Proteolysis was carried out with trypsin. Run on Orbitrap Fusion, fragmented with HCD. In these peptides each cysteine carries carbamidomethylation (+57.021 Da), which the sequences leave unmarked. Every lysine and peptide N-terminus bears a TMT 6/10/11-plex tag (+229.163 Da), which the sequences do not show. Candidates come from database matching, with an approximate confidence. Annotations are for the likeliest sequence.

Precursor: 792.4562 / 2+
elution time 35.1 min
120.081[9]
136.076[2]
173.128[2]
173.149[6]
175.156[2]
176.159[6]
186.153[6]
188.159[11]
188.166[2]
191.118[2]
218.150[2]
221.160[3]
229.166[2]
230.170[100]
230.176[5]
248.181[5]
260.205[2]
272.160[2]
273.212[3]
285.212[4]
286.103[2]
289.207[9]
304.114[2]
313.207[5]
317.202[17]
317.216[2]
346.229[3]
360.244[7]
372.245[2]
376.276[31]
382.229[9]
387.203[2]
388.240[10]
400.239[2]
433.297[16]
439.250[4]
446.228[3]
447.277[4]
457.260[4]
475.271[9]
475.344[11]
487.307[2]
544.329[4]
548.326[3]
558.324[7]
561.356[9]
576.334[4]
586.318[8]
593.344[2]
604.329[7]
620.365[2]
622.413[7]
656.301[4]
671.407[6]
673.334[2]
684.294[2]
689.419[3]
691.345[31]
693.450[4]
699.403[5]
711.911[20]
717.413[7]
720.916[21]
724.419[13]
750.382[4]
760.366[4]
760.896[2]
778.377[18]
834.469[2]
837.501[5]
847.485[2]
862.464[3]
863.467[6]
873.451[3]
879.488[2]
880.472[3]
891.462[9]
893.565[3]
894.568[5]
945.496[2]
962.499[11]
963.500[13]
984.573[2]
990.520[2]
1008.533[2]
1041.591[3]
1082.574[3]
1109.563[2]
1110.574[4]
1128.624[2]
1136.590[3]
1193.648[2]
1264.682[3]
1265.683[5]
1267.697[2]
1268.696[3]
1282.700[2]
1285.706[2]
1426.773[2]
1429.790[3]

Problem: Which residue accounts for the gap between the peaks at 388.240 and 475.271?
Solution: Taking the difference yields 87.031, in agreement with serine (S), residue mass 87.032.

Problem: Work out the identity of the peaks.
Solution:
  376.276 y1 +K
  475.344 y2 +V
  622.413 y3 +F
  693.450 y4 +A
  893.565 y6 +SL
  317.202 b1 +S
  388.240 b2 +A
  475.271 b3 +S
  691.345 b5 +TD
  778.377 b6 +S
  891.462 b7 +L
  962.499 b8 +A
  1109.563 b9 +F
  457.260 b3-18
  673.334 b5-18
  760.366 b6-18
  873.451 b7-18
  289.207 a1
  360.244 a2
  447.277 a3
  750.382 a6
  863.467 a7
  272.160 int. SLA
  286.103 int. STD-18
  304.114 int. STD
  120.081 immonium F
  230.170 whole tag

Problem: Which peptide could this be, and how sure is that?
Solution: SASTDSLAFVK
Est. probability: 0.99